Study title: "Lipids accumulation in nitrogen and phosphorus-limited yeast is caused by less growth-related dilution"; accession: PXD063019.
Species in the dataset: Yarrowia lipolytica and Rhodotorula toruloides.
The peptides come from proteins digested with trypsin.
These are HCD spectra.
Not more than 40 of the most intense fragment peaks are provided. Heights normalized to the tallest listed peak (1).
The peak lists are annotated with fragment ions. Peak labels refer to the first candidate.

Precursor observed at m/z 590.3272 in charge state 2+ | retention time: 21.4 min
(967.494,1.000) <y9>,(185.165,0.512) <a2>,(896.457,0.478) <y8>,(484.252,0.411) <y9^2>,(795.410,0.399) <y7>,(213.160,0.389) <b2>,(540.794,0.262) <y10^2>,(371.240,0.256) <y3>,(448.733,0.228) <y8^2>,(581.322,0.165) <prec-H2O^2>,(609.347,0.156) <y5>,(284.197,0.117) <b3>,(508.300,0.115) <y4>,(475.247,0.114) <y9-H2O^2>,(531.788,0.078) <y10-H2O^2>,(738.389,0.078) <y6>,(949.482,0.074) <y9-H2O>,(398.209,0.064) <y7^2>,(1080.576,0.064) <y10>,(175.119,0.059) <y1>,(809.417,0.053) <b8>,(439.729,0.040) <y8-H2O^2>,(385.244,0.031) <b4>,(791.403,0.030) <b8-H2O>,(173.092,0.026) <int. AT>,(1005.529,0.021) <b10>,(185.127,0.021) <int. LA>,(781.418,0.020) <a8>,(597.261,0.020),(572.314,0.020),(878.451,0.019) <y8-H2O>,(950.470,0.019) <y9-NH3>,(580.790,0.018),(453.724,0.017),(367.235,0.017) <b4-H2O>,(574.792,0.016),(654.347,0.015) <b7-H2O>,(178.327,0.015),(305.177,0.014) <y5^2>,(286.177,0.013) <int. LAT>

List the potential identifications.
VLATGETHPVR (very high, 99%)

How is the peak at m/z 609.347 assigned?
m/z 609.347 is identified as y5, representing the last 5 residues (THPVR), charge 1+.